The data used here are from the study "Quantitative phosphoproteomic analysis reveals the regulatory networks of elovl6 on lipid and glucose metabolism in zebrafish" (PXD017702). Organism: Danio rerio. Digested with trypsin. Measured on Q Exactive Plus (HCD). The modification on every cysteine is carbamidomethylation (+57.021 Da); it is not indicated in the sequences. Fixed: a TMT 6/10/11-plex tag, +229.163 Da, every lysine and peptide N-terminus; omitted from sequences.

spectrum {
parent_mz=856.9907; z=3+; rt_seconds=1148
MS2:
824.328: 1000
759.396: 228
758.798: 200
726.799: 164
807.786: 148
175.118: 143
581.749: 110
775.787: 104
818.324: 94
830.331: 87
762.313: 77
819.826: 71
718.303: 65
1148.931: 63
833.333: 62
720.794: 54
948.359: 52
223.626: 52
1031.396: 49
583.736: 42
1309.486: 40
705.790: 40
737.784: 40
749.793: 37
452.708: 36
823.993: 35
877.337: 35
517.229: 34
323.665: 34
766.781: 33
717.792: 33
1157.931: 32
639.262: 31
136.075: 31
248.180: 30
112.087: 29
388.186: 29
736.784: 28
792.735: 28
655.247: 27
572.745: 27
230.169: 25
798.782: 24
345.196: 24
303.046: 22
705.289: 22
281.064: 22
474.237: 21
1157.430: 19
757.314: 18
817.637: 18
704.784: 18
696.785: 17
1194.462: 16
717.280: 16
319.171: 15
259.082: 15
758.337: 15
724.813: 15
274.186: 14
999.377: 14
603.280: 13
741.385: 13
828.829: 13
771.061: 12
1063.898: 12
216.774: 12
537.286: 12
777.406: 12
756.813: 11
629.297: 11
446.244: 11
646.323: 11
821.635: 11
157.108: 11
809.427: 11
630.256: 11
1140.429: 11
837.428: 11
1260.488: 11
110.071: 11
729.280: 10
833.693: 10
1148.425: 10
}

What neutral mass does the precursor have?
It comes to 2567.950 Da, via (m/z − 1.00728) × 3.

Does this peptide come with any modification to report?
Yes - phosphorylation on T7.

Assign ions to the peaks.
175.118 is y1, 446.244 is y3, 223.626 is y3++, 646.323 is y5, 323.665 is y5++, 388.186 is y6++, 452.708 is y7++, 517.229 is y8++, 581.749 is y9++, 639.262 is y10++, 720.794 is y11++, 345.196 is b1, 474.237 is b2, 603.280 is b3, 718.303 is b4, 833.333 is b5, 948.359 is b6, 157.108 is y1-H2O, 629.297 is y5-NH3, 758.337 is y6-NH3, 572.745 is y9-H2O++, 1260.488 is y10-NH3, 630.256 is y10-H2O++, 762.313 is y12-H3PO4++, 819.826 is y13-H3PO4++, 877.337 is y14-H3PO4++, 999.377 is y16-H3PO4++, 1063.898 is y17-H3PO4++, 1031.396 is b7-H3PO4, 1194.462 is b8-H3PO4, 1309.486 is b9-H3PO4, 1148.931 is b17-H3PO4++, 824.328 is precursor-H3PO4+++, 112.087 is imm. R-NH3, 136.075 is imm. Y, 230.169 is tag ion

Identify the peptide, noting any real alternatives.
DEEDDDT[+79.9663]YDEEEEAERDR
Conf.: 0.99
Other possibilities: none

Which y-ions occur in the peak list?
y1, y3, y5, y6, y7, y8, y9, y10 and y11.

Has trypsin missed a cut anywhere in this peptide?
The peptide has 1, after R16.

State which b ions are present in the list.
b1, b2, b3, b4, b5 and b6.